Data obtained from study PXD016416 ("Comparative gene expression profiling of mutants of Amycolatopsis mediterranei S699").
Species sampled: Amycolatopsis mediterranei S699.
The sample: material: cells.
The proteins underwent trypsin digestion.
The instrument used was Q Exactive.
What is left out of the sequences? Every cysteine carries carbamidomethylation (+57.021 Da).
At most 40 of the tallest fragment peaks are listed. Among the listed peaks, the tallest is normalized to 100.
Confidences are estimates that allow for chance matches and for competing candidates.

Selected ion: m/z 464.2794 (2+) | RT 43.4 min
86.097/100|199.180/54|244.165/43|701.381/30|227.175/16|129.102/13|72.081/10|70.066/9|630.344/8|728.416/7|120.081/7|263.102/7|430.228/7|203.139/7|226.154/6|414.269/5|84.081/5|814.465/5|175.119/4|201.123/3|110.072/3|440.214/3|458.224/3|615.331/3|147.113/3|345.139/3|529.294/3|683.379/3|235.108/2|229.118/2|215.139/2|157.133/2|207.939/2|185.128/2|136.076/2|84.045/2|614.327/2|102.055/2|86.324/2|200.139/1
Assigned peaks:
ion	m/z
y1	147.11
y2	244.17
y4	414.27
y5	529.29
y6	630.34
y7	701.38
y8	814.47
b2	227.18
y1-H2O	129.10
y2-H2O	226.15
a2	199.18
int LA-CO	157.13
int LA	185.13
int ATDG	345.14
Imm-P	70.07
Imm-K-NH3	84.08
Imm-L/I	86.10
Leading candidate: LLATDGLPK, probability 99%
Theoretical neutral mass: 926.5437 Da
Share of listed intensity explained: 78%
Cleavages seen: 7 of 8
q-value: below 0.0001
Source protein: Cyclic pyranopterin monophosphate synthase (moaC, A0A9R0P6Q7)
Location: 43-51
Measured neutral mass: 926.544 Da